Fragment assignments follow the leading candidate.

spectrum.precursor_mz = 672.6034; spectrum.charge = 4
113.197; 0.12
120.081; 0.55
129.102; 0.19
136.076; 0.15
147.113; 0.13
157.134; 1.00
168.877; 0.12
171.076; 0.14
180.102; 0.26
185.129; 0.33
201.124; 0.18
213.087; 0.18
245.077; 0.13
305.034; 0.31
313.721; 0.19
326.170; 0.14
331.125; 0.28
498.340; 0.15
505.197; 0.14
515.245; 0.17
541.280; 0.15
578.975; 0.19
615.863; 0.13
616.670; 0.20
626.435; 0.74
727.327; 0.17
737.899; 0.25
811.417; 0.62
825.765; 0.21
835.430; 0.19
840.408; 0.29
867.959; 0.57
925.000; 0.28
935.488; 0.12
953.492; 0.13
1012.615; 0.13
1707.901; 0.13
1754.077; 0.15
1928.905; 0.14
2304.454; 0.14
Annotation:
157.134  a2
626.435  y5
811.417  y14^2
867.959  y15^2
120.081  F immonium
185.129  b2
840.408  b8
331.125  int TND
737.899  y13^2
616.670  y16^3
129.102  y1-H2O
313.721  y5^2
578.975  y15^3
213.087  int DP
515.245  b5
727.327  b7
541.280  y14^3
505.197  int LM(+15.99)DE
326.170  int PDI
1012.615  y9
953.492  b9
615.863  y11^2
147.113  y1
245.077  int DE
935.488  b9-H2O
Call: ALTNDPDILLM(+15.99)DEAFSALDPLIRK, probability 90%
PTMs: oxidation on M11 | Calculated mass: 2686.3888 Da | Bonds covered: 11 of 23 | Source protein: Glycine betaine transport ATP-binding protein OpuAA (opuAA, P46920) | Stretches of unproven order: A1-L2, T3-D5, P6-D7, D12-E13, A14-F15, S16-D19, P20-R23

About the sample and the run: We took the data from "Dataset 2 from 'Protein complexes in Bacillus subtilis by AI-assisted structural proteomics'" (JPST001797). Sampled organism(s): Bacillus subtilis subsp. subtilis str. 168. Recorded for this sample: strain: 168; material: cell debris (insoluble fraction); treatment: in-cell crosslinking with DSSO; fraction: SCX 1, SEC 6. Enzymatic digestion was performed using trypsin. MS instrument: Q Exactive HF.